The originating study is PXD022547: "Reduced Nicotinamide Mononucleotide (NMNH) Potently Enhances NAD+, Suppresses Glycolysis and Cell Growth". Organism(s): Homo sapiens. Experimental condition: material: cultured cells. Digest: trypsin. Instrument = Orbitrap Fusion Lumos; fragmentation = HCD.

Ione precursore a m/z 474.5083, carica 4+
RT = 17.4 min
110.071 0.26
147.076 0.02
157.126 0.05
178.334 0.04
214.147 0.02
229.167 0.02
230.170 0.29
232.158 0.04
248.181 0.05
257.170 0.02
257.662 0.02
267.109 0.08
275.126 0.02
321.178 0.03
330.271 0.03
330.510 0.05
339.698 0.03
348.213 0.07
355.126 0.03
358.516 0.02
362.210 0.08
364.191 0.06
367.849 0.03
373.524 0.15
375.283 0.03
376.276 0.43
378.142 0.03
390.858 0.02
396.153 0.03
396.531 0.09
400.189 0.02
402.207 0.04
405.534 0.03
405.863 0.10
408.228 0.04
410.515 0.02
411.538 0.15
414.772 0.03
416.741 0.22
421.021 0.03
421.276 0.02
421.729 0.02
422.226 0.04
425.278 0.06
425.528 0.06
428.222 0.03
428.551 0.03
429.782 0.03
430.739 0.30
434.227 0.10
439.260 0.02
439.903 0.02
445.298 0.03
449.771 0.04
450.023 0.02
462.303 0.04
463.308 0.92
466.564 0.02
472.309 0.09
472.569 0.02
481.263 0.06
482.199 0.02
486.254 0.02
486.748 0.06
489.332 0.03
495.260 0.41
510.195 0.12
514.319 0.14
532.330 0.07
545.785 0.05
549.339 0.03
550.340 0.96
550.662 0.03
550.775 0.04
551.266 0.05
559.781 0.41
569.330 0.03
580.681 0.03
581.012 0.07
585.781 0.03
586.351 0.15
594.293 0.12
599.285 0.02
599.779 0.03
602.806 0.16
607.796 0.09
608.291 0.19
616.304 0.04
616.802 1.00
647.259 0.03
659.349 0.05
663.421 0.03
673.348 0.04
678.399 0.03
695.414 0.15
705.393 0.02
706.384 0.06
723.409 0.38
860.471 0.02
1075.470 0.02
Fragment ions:
376.276: y1
463.308: y2
232.158: y2++
550.340: y3
663.421: y4
472.309: b2
586.351: b3
723.409: b4
362.210: b4++
860.471: b5
430.739: b5++
495.260: b6++
330.510: b6+++
559.781: b7++
373.524: b7+++
616.802: b8++
411.538: b8+++
673.348: b9++
445.298: y2-H2O
532.330: y3-H2O
569.330: b3-NH3
705.393: b4-H2O
706.384: b4-NH3
421.729: b5-H2O++
422.226: b5-NH3++
486.254: b6-H2O++
486.748: b6-NH3++
550.775: b7-H2O++
551.266: b7-NH3++
607.796: b8-H2O++
608.291: b8-NH3++
330.271: a1
695.414: a4
267.109: internal-HE
275.126: internal-HH
378.142: internal-HEE-H2O
396.153: internal-HEE
510.195: internal-HEEN
110.071: H immonium
230.170: cleaved tag
Ranked matches:
  [TMT6plex]-KNNHHEENISSK[TMT6plex] - about even, 60%
  K[TMT6plex]NNHHEENISSK[TMT6plex] - about even, 40%